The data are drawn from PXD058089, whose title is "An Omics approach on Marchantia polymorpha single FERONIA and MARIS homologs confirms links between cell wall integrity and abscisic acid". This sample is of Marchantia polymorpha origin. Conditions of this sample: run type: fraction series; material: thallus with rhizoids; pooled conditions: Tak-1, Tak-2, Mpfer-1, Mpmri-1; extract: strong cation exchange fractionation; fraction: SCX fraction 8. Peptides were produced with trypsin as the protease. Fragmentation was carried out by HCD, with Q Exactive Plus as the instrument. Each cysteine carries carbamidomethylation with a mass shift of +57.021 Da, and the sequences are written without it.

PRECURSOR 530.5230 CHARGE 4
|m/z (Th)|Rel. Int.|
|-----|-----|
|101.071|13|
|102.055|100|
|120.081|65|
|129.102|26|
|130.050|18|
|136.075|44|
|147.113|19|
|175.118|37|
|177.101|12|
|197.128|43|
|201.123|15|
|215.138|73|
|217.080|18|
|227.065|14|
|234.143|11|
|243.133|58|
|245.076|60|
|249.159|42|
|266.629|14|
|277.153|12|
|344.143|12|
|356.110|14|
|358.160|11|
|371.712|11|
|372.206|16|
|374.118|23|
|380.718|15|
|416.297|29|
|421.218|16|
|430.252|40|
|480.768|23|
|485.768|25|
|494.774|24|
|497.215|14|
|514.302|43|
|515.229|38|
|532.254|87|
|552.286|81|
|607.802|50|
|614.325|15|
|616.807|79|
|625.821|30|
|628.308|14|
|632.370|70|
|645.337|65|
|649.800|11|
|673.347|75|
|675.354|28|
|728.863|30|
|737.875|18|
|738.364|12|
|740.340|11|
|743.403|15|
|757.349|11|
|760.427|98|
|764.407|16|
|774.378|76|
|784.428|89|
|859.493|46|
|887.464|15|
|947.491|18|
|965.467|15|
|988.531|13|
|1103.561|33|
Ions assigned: 102.055 [imm(E)] | 760.427 [y6] | 532.254 [b5] | 552.286 [y9^2] | 616.807 [y10^2] | 774.378 [b7] | 673.347 [y11^2] | 215.138 [int LE-CO] | 632.370 [y5] | 645.337 [b6] | 245.076 [int ED] | 243.133 [int LE] | 607.802 [y10-H2O^2] | 859.493 [y7] | 514.302 [y4-NH3] | 430.252 [y7^2] | 515.229 [b5-NH3] | 175.118 [y1] | 1103.561 [y9] | 728.863 [y12-H2O^2] | 416.297 [y3] | 485.768 [y8-H2O^2] | 494.774 [y8^2] | 374.118 [int EDE] | 217.080 [int TD] | 737.875 [y12^2] | 372.206 [y6-NH3^2] | 380.718 [y6^2] | 743.403 [y6-NH3] | 887.464 [b8] | 628.308 [b6-NH3] | 356.110 [int EDE-H2O] | 227.065 [int ED-H2O] | 266.629 [b5^2] | 988.531 [y8] | 101.071 [imm(Q)] | 344.143 [int DEV] | 358.160 [int LED] | 371.712 [y6-H2O^2] | 757.349 [b7-NH3]
Potential peptides:
* KGMSQLELEDEVQTDLKR	near certain
Molecular formula: C88H151N25O33S | Explained intensity: 72% | From protein: Coatomer subunit beta (AXG93_369s1130, A0A176VSJ2) | Protein positions: 689-706 | Taxon: Marchantia polymorpha | Measured neutral mass: 2118.063 Da | Residues the ladder does not order: K1-Q5, T14-D15, L16-K17